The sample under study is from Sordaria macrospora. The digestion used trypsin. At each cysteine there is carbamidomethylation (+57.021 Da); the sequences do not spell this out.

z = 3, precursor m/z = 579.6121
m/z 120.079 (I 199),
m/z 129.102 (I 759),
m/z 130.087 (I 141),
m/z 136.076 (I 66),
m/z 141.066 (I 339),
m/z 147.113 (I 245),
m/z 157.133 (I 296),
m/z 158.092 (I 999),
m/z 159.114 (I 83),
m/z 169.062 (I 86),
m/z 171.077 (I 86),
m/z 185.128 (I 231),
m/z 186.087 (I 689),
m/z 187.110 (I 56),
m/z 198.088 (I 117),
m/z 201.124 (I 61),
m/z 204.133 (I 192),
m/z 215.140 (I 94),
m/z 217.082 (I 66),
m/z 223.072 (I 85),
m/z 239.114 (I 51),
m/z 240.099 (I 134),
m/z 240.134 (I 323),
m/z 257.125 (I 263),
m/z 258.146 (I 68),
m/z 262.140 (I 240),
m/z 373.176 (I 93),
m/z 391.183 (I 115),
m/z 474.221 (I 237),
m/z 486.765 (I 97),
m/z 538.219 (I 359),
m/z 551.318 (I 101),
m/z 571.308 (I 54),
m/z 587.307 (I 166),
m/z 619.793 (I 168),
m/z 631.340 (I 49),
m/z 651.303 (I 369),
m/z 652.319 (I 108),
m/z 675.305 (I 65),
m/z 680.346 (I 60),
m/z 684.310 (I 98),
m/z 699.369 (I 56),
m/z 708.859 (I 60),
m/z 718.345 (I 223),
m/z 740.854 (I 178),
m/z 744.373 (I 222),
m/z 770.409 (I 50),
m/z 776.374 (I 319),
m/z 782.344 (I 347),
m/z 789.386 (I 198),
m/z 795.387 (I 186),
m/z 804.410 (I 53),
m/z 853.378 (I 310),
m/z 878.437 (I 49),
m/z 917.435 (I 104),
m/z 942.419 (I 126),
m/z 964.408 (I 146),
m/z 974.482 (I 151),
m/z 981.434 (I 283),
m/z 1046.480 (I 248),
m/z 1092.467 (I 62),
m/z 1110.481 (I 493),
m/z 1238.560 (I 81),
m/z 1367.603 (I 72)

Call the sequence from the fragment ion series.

The neutral mass of the precursor (m/z 579.6121, 3+) is 1735.814 Da.

y-ion series, C-terminus onward, starting at 19.018 (water plus a proton):
y1 147.113: +128.095 = K
y2 262.140: +115.027 = D
y3 391.183: +129.043 = E
y4 538.219: +147.036 = M(+15.99)
y5 651.303: +113.084 = L/I
y6 782.344: +131.041 = M
y7 853.378: +71.034 = A
y8 981.434: +128.056 = Q
y9 1110.481: +129.047 = E
Subtracting the last y ion from MH+: 626.34 = a stretch of undetermined residues

With a proton (1.007) as the starting point, the b ladder from the N-terminus reads:
b2 186.087: +185.080 = a gap consistent with A + N, or G + Q
b3 257.125: +71.038 = A

Given the precursor mass, the b ion at 257.125 and the y ion at 1110.481 break bonds that are 370.22 apart: a stretch of undetermined residues

The steps fix [gap 185.080]A[gap 370.22]EQAMLM[+15.9949]EDK, where a mass stands for residues that they leave open. I and L are not distinguished.

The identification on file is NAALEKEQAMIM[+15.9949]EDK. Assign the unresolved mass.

NA weighs 185.080, for the gap of 185.080.
LEK weighs 370.222, for the gap of 370.22.
Its calculated mass is 1735.812 Da, and the precursor gives 1735.814.

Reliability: very strong, 99%
Interpreted peaks:
a2: 158.092
y1-H2O: 129.102
b2: 186.087
y9: 1110.481
y5: 651.303
y4: 538.219
y6: 782.344
internal-EK-H2O: 240.134
y13^2: 776.374
y7: 853.378
internal-AL-CO: 157.133
y8: 981.434
b3: 257.125
y9-CH4SO: 1046.480
y1: 147.113
y2: 262.140
y4-CH4SO: 474.221
internal-AL: 185.128
y6-CH4SO: 718.345
y13-CH4SO^2: 744.373
y7-CH4SO: 789.386
y12^2: 740.854
y10^2: 619.793
y5-CH4SO: 587.307
y8-NH3: 964.408
y1-NH3: 130.087
b3-NH3: 240.099
y3: 391.183
y8-CH4SO: 917.435
y11^2: 684.310
y3-H2O: 373.176
b2-NH3: 169.062
internal-EK: 258.146
y11-H2O^2: 675.305
y9-H2O: 1092.467
y12-CH4SO^2: 708.859
b3-H2O: 239.114